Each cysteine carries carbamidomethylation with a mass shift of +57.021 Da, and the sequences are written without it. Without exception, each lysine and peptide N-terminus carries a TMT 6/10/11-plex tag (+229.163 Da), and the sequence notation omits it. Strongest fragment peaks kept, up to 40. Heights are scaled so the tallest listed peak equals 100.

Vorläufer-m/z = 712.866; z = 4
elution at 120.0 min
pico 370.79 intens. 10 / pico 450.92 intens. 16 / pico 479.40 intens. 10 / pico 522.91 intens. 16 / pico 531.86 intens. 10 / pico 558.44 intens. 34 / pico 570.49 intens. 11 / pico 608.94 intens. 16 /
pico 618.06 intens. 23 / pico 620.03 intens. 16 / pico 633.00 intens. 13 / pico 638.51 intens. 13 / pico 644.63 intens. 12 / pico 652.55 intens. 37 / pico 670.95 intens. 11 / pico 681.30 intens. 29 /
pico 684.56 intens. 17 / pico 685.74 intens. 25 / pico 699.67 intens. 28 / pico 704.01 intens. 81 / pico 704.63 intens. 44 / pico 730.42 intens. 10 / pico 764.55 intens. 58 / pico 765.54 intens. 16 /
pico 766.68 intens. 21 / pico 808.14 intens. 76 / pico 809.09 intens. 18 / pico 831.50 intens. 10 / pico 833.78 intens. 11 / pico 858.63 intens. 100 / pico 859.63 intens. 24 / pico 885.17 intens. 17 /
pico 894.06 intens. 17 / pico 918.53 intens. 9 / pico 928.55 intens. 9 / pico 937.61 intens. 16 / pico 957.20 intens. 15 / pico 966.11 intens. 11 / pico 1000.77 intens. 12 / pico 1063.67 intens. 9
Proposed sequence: LNICTSGSATSCEECLLIHPK
Confidence: 99%
Other contenders: -
Chemical formula: C114[13C]8H204N30[15N]2O39S3
Monoisotopic mass: 2847.4335 Da
Bonds covered: 11 of 20
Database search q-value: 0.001
Protein: Integrin beta-5 (ITGB5, P18084)
Protein positions: 25-45
Marked peaks:
pico 370.79 intens. 10 = ? / pico 450.92 intens. 16 = ? / pico 479.40 intens. 10 = ? / pico 522.91 intens. 16 = ? / pico 531.86 intens. 10 = ? / pico 558.44 intens. 34 = ? / pico 570.49 intens. 11 = b3 / pico 608.94 intens. 16 = b10-H2O++ /
pico 618.06 intens. 23 = b10++ / pico 620.03 intens. 16 = ? / pico 633.00 intens. 13 = ? / pico 638.51 intens. 13 = ? / pico 644.63 intens. 12 = y15+++ / pico 652.55 intens. 37 = b11-H2O++ / pico 670.95 intens. 11 = ? / pico 681.30 intens. 29 = ? /
pico 684.56 intens. 17 = y9++ / pico 685.74 intens. 25 = ? / pico 699.67 intens. 28 = ? / pico 704.01 intens. 81 = ? / pico 704.63 intens. 44 = ? / pico 730.42 intens. 10 = b4 / pico 764.55 intens. 58 = y10++ / pico 765.54 intens. 16 = ? /
pico 766.68 intens. 21 = ? / pico 808.14 intens. 76 = y11++ / pico 809.09 intens. 18 = ? / pico 831.50 intens. 10 = b5 / pico 833.78 intens. 11 = ? / pico 858.63 intens. 100 = y12++ / pico 859.63 intens. 24 = ? / pico 885.17 intens. 17 = ? /
pico 894.06 intens. 17 = y13++ / pico 918.53 intens. 9 = b6 / pico 928.55 intens. 9 = ? / pico 937.61 intens. 16 = y14++ / pico 957.20 intens. 15 = ? / pico 966.11 intens. 11 = y15++ / pico 1000.77 intens. 12 = ? / pico 1063.67 intens. 9 = b17++

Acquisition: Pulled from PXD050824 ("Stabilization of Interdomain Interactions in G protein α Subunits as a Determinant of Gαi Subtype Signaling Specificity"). Sample origin: Homo sapiens. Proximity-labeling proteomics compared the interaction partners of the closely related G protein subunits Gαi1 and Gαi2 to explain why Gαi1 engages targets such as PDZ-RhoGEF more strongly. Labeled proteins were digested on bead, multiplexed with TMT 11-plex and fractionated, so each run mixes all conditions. Digestion of the proteins employed trypsin. Fragmentation was carried out by CID, with Orbitrap Fusion as the instrument. The fragment scans are low resolution (about ±0.5 m/z).